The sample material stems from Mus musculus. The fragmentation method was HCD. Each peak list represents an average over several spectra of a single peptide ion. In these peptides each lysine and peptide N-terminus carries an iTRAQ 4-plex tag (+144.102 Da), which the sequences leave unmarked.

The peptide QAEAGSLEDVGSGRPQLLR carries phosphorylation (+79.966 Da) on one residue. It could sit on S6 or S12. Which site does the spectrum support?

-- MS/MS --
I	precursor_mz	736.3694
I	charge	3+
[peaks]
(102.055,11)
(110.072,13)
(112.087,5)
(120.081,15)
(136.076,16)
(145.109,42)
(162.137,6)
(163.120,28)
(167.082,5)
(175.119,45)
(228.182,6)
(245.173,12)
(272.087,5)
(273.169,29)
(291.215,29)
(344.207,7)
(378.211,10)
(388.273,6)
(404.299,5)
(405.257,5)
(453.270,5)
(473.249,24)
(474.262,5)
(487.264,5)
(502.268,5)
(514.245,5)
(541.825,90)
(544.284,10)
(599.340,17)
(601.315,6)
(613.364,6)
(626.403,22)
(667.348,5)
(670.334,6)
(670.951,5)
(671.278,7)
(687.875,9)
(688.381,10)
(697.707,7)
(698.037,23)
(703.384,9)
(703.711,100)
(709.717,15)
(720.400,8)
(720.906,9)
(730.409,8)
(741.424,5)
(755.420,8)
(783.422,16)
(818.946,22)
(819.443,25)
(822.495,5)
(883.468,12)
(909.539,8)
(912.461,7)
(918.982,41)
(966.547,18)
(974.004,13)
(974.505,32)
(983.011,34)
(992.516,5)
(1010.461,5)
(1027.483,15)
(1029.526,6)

S6 carries the modification: QAEAGS[Phospho]LEDVGSGRPQLLR. Take y10 2+ at 541.825, y11 2+ at 599.340 and y13 2+ at 720.400: this evidence fits S6 and not S12.

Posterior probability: 0.99
Fragment assignments: 102.055 imm E, 112.087 imm R-NH3, 145.109 intact tag, 175.119 y1, 245.173 a1, 273.169 b1, 344.207 b2, 473.249 b3, 541.825 y10 2+, 544.284 b4, 599.340 y11 2+, 601.315 b5, 626.403 y5, 670.334 b6-H3PO4, 703.711 parent-H3PO4 3+, 720.400 y13 2+, 720.906 y13 2+ 13C, 783.422 b7-H3PO4, 818.946 y16-H3PO4 2+, 819.443 y16-H3PO4 2+ 13C, 822.495 y7-NH3, 883.468 y17-H3PO4 2+, 909.539 y8-NH3, 912.461 b8-H3PO4, 918.982 y18-H3PO4 2+, 966.547 y9-NH3, 1027.483 b9-H3PO4